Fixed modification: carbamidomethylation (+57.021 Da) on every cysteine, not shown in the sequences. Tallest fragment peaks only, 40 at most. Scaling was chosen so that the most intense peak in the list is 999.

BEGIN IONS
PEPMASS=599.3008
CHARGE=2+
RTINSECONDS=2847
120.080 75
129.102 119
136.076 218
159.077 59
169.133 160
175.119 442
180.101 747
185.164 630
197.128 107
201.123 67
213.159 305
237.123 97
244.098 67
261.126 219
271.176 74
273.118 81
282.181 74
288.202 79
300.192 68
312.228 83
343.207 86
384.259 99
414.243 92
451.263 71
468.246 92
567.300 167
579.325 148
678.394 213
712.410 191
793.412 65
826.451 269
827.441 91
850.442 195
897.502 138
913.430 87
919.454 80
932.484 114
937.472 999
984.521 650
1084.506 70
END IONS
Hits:
1) LM(+15.99)SGDVQYIR [0.99]
Modified residues: oxidation on M2
Elemental formula: C51H84N14O17S
Bond coverage: 9 of 9
Neutral mass: 1196.587 Da
Fragment assignments: 136.076 immonium Y, 175.119 y(1), 197.128 b(2)-CH4SO, 261.126 b(2), 271.176 y(2)-NH3, 288.202 y(2), 451.263 y(3), 567.300 precursor-CH4SO 2+, 579.325 y(4), 678.394 y(5), 793.412 y(6), 850.442 y(7), 919.454 y(8)-H2O, 937.472 y(8), 1084.506 y(9)

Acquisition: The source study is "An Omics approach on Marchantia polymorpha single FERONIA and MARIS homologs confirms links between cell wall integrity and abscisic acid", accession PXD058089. organism=Marchantia polymorpha. The sample: run type: fraction series; material: thallus with rhizoids; pooled conditions: Tak-1, Tak-2, Mpfer-1, Mpmri-1; extract: strong cation exchange fractionation; fraction: SCX fraction 6. Proteins were proteolysed with trypsin. Spectra were recorded on Q Exactive Plus using HCD fragmentation.